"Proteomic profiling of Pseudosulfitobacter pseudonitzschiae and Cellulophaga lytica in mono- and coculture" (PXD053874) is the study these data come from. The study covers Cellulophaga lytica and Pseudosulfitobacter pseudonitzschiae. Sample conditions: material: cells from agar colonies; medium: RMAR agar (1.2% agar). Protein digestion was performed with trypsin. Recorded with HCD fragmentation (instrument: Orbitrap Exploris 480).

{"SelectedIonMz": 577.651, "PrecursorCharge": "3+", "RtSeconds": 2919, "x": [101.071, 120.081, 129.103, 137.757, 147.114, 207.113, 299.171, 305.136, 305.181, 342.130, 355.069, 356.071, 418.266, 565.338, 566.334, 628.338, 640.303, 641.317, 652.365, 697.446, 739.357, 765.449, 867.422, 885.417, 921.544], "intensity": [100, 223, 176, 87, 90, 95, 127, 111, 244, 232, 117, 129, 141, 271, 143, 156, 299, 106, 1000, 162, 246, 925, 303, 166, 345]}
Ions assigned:
| m/z | ion |
|---|---|
| 101.071 | immonium Q |
| 120.081 | immonium F |
| 129.103 | y(1)-H2O |
| 147.114 | y(1) |
| 299.171 | b(3) |
| 305.181 | y(3) |
| 342.130 | internal-PED |
| 418.266 | y(4) |
| 565.338 | y(5) |
| 640.303 | b(6) |
| 652.365 | y(6) |
| 739.357 | b(7) |
| 765.449 | y(7) |
| 867.422 | b(9) |
| 921.544 | y(9) |
Top candidate: LGQPEDVAGVISFLASK (very strong)
Calculated monoisotopic mass: 1729.9251 Da; Share of listed intensity explained: 79%; Backbone bonds with an ion: 11 of 16; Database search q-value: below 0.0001; Protein match: 3-oxoacyl-(Acyl-carrier-protein) reductase (Celly_0302, F0RHM8); Organism: Cellulophaga lytica; Neutral mass: 1729.931 Da